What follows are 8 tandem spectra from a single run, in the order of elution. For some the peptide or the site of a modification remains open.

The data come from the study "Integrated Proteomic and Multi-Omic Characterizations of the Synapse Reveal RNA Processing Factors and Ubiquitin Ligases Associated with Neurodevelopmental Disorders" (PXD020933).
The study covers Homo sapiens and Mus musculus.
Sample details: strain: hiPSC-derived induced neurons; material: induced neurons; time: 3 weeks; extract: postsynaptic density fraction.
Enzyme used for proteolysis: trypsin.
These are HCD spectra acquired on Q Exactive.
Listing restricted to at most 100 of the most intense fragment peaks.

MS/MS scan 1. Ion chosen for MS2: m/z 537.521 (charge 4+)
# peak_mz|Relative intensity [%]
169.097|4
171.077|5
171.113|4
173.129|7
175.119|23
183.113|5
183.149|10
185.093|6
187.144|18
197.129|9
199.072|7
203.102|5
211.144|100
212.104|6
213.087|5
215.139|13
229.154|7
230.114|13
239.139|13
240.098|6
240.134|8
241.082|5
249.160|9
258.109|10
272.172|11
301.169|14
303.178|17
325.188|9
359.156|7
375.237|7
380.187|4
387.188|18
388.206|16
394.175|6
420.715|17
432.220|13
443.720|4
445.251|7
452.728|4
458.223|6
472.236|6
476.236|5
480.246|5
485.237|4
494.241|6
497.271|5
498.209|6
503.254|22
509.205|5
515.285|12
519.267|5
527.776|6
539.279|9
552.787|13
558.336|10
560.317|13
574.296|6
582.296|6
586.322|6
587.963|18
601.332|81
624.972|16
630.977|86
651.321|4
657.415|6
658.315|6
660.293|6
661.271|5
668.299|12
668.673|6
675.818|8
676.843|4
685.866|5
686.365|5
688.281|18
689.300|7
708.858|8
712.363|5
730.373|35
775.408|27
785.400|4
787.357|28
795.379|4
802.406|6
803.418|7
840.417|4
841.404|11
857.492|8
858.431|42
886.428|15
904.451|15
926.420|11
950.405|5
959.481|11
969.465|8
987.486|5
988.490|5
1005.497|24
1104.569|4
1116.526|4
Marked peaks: none made
Top hit: unknown

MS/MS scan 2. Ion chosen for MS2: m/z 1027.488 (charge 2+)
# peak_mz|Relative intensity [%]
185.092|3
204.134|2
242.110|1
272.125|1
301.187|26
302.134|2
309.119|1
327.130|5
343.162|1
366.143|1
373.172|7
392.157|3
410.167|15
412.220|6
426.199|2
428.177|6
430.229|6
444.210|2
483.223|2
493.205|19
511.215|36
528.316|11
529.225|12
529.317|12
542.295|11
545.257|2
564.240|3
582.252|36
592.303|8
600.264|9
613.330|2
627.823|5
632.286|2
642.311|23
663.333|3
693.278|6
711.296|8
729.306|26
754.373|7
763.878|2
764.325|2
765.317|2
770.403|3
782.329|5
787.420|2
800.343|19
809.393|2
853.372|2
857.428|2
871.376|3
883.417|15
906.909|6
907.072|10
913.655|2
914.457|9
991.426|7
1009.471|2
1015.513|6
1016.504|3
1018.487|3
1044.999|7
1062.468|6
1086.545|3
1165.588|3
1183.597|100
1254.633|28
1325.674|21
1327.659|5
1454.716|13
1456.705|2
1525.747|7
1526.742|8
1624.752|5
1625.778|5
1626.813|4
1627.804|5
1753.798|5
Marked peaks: y2 +GK 204.134; y3 +P 301.187; y4 +E 430.229; y5 +D 545.257; y6 +P 642.311; y7 +K 770.403; y8 +S 857.428; y9 +G 914.457; y10 +T 1015.513; y11 +A 1086.545; y12 +P 1183.597; y12^2 592.303; y13 +A 1254.633; y13^2 627.823; y14 +A 1325.674; y14^2 663.333; y15 +E 1454.716; y16 +A 1525.747; y17 +T 1626.813; b4 327.130; b5 +T 428.177; b6 +T 529.225; b7 +A 600.264; b8 +E 729.306; b9 +A 800.343; b10 +A 871.376; b18 1624.752; b19 +E 1753.798; y4-H2O 412.220; y12-H2O 1165.588; y16-H2O^2 754.373; b4-H2O 309.119; b5-H2O 410.167; b6-H2O 511.215; b7-H2O 582.252; b8-H2O 711.296; b9-H2O 782.329; b10-H2O 853.372; parent-H2O^2 1018.487; T[-18.0106]T internal 185.092; AEA internal 272.125; TAE internal 302.134; GT[-18.0106]TT internal 343.162; TAEA internal 373.172; PATGSK internal 542.295; y16 13C 1526.742; y17 13C 1627.804
Top hit: GEGT[-18.0106]TTAEAAPATGSKPDEPGK (confidence 45%); alternatively GE[-18.0106]GTTTAEAAPATGSKPDEPGK (confidence 40%)
These differ only in where the modification sits.

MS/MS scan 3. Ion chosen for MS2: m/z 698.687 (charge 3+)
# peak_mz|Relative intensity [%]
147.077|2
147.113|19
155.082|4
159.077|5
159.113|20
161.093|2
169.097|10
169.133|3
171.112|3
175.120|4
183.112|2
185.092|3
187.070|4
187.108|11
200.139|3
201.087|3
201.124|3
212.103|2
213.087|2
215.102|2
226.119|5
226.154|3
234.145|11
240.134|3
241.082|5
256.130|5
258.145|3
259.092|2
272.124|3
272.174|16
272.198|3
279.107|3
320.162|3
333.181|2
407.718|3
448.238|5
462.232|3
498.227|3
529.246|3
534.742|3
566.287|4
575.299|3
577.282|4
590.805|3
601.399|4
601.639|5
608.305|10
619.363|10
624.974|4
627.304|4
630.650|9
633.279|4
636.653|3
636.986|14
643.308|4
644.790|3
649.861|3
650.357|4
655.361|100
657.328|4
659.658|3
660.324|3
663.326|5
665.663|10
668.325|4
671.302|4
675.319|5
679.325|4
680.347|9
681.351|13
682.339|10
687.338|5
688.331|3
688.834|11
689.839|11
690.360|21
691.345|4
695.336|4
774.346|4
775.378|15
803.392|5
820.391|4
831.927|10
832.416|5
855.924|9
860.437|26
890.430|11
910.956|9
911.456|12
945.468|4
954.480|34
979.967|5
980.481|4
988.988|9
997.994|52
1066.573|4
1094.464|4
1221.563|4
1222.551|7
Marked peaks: y1 +K 147.113; y2 +S 234.145; y4 +E[+14.0157]A 448.238; y5 +E 577.282; y10 1221.563; y11^2 +K 675.319; y13^2 +SL 775.378; y14^2 +L 831.927; y15^2 +G 860.437; y16^2 +T 910.956; y17^2 +S 954.480; y17^3 636.653; y18^2 +S 997.994; y18^3 665.663; b2 +VS 187.108; y17-H2O^2 945.468; y18-H2O^2 988.988; b2-H2O 169.097; b3-H2O 256.130; a2 159.113; GLS-H2O internal 240.134; GLS internal 258.145; y16^2 13C 911.456
Top hit: VSSTGLSLKKEEEEEE[+14.0157]ASK (confidence 75%); alternatively VSSTGLSLKKEEEEE[+14.0157]EASK (confidence 10%)
These differ only in where the modification sits.

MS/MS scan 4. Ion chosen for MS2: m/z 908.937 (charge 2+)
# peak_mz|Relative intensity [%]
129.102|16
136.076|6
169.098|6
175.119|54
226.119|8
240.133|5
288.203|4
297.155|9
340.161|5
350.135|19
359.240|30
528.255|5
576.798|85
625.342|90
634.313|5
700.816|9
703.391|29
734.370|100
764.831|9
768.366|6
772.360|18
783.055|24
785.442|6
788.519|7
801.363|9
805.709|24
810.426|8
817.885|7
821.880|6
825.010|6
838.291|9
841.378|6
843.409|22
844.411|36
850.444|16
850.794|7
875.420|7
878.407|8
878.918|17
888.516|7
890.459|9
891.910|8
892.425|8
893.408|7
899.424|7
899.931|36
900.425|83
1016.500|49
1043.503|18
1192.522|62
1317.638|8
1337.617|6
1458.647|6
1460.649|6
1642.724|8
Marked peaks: y1 +R 175.119; y2 +L 288.203; y3 +A 359.240; y5 +HE 625.342; y10^2 576.798; y11^2 +D 634.313; y13^2 +LS 734.370; b3 +YAD 350.135; b11 1192.522; b15^2 821.880; y12-NH3 1337.617; parent-H2O^2 899.931; parent-NH3^2 900.425; Imm-Y 136.076
Top hit: YADLSDAANRN[+0.9840]HEALR (confidence 90%)
Intensity explained: 55%
Order taken from the database: Y1-D3, L4-S5, A7-N11, H12-E13

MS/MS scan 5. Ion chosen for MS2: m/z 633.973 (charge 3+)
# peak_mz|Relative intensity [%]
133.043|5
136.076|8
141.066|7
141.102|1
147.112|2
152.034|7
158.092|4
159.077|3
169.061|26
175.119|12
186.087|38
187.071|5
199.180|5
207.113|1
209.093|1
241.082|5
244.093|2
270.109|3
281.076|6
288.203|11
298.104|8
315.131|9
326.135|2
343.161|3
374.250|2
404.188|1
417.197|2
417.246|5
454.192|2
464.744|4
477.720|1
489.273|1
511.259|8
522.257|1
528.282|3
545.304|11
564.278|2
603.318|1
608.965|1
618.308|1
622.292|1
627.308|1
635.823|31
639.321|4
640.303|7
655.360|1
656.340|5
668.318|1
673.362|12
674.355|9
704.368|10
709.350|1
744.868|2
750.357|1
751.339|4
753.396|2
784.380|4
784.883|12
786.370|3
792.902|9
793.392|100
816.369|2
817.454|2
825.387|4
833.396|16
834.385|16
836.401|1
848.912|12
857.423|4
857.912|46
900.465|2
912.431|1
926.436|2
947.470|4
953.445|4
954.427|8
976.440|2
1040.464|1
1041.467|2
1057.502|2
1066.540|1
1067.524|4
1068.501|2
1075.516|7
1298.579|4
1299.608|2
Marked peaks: y1 +R 175.119; y2 +L 288.203; y3 +E 417.246; y4 +Q 545.304; y5 +Q 673.362; y6 +C[+57.0215] 833.396; y6^2 417.197; y8 +Q[+0.9840]L 1075.516; y11^2 +RAD 709.350; y12^2 +A 744.868; y13^2 +P 793.392; y14^2 +E 857.912; b2 +GQ 186.087; b3 +E 315.131; b6 +PAR 639.321; b8 +AD 825.387; b9 +Q[+0.9840] 954.427; b9^2 477.720; y4-NH3 528.282; y5-H2O 655.360; y5-NH3 656.340; y6-NH3 816.369; y8-H2O 1057.502; y13-H2O^2 784.380; y13-NH3^2 784.883; y14-H2O^2 848.912; b2-NH3 169.061; b3-NH3 298.104; b6-NH3 622.292; b8-H2O^2 404.188; a2 158.092; a9 926.436; AD-CO internal 159.077; AD internal 187.071; PARAD internal 511.259; PARADQ[+0.9840] internal 640.303; Imm-C(cam) 133.043
Top hit: GQEPARADQ[+0.9840]LC[+57.0215]QQELR (confidence 98%)
Intensity explained: 68%
Order taken from the database: G1-Q2, A7-D8

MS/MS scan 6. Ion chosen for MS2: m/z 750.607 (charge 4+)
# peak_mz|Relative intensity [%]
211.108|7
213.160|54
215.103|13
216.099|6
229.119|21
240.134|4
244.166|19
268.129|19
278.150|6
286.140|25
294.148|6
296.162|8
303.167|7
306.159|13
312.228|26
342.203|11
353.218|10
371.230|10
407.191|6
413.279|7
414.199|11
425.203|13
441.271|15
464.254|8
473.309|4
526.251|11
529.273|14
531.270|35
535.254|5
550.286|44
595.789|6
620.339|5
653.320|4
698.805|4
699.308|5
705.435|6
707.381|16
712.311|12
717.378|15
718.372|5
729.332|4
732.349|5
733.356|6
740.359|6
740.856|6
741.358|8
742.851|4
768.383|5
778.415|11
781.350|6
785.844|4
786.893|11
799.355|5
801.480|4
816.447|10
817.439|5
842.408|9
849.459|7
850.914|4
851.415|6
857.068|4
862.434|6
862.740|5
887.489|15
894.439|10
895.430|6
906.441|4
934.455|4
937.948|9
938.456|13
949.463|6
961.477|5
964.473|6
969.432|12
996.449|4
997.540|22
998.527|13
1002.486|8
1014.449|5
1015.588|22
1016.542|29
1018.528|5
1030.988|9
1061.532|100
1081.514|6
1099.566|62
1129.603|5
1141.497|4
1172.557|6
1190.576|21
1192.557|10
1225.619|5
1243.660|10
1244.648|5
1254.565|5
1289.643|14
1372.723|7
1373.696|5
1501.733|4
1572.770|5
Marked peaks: y2 +PK 244.166; y4 +TK 473.309; y6 +DE 717.378; y7 +V 816.447; y8 +A 887.489; y9 +E 1016.542; y10 +I 1129.603; y11 +N 1243.660; y12 +E 1372.723; y13 +E 1501.733; y14 +A 1572.770; y14^2 786.893; y15^2 +Q 850.914; y16^2 +S 894.439; y17^2 +S 937.948; y18^2 +E 1002.486; y19^2 +G 1030.988; y20^2 +T 1081.514; y24^3 862.740; b2 +[+42.0106]-AT 215.103; b3 +A 286.140; b4 +Q 414.199; b10 996.449; y9-H2O 998.527; y11-H2O 1225.619; y13-NH3^2 742.851; y15-NH3^2 842.408; b3-H2O 268.129; PPT-H2O internal 278.150; PPT internal 296.162; PPTE internal 425.203; PPTET internal 526.251; y15^2 13C 851.415; y17^2 13C 938.456
Top hit: [+42.0106]-ATAQPPTETGESSQAEENIEAVDETKPK (confidence 85%)
Intensity explained: 30%
Order taken from the database: A1-T2, P5-E8, D23-E24, T25-K26, P27-K28

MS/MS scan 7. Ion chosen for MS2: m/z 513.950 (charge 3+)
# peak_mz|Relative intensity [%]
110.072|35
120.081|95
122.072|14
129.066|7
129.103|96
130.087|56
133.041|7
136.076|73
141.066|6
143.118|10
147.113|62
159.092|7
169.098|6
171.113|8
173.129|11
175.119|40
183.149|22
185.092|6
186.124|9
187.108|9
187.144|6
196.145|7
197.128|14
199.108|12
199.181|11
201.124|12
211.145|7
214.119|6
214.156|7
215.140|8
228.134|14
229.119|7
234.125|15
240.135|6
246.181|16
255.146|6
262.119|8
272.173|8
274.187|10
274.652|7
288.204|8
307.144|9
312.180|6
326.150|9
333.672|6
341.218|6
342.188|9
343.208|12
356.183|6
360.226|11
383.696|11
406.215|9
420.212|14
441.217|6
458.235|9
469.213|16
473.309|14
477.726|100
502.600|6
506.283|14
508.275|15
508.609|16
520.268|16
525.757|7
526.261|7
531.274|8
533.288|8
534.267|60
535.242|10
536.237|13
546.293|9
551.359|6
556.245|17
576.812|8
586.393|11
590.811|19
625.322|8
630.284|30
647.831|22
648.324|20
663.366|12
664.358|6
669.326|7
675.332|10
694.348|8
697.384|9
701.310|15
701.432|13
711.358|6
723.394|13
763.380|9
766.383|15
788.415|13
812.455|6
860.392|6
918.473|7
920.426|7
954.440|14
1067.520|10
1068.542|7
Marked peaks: y1 +K 147.113; y2 +V 246.181; y3 +N 360.226; y4 +L 473.309; y5 +L 586.393; y6 +D 701.432; b4^2 274.652; b5 +Y 711.358; b5^2 356.183; b6^2 +Q 420.212; b7 +D 954.440; b7^2 477.726; b8 +L 1067.520; b8^2 534.267; b9^2 +L 590.811; b10^2 +N 647.831; b11^2 +V 697.384; y1-H2O 129.103; y1-NH3 130.087; y7-NH3 812.455; b4-NH3 531.274; b5-NH3 694.348; b7-NH3^2 469.213; b8-NH3^2 525.757; parent-NH3^3 508.275; LLN internal 341.218; Imm-Y 136.076; parent-NH3^3 13C 508.609; b8-NH3^2 13C 526.261
Top hit: YLKE[+14.0157]YQDLLNVK (confidence 65%); alternatively YLK[+14.0157]EYQDLLNVK (confidence 25%)
These differ only in where the modification sits.

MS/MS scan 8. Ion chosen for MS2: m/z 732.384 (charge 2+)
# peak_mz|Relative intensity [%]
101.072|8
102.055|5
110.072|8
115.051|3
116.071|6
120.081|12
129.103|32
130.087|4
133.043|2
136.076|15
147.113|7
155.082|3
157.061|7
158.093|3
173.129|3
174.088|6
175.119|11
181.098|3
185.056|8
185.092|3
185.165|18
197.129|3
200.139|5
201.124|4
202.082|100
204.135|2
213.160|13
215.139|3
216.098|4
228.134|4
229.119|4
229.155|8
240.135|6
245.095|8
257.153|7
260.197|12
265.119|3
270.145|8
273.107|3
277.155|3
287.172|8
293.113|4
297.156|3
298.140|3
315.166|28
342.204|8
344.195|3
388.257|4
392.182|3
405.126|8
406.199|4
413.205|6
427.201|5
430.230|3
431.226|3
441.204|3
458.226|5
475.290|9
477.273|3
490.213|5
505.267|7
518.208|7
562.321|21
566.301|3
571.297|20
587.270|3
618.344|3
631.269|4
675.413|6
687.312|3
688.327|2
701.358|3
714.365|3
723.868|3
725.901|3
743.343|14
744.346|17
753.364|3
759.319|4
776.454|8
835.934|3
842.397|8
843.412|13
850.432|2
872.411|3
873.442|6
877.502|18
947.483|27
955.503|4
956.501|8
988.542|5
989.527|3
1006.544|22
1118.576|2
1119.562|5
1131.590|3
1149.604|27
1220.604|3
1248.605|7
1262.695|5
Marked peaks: y2 +KI 260.197; y3 +Q 388.257; y4 +S 475.290; y5 +S 562.321; y7 +TI 776.454; y8 +T 877.502; y9 +E 1006.544; y10 +E[+14.0157] 1149.604; y11 +I 1262.695; b2 +SN 202.082; b3 +I 315.166; b4 +E[+14.0157] 458.226; b5 +E 587.270; y9-H2O 988.542; y9-NH3 989.527; y10-H2O 1131.590; y10-H2O^2 566.301; b2-NH3 185.056; b3-H2O 297.156; b3-NH3 298.140; b4-NH3 441.204; a2 174.088; a3 287.172; a4 430.230; parent-NH3^2 723.868; IS-CO internal 173.129; TI-H2O internal 197.129; NI-CO internal 200.139; IS internal 201.124; TI internal 215.139; SQ internal 216.098; NI internal 228.134; IE[+14.0157]-CO internal 229.155; IE[+14.0157] internal 257.153; E[+14.0157]E internal 273.107; SQK internal 344.195; SSQK internal 431.226; Imm-Q 101.072; Imm-E 102.055
Top hit: SNIE[+14.0157]ETTISSQKI (confidence 90%)
Intensity explained: 47%
Order taken from the database: S1-N2, T7-I8, K12-I13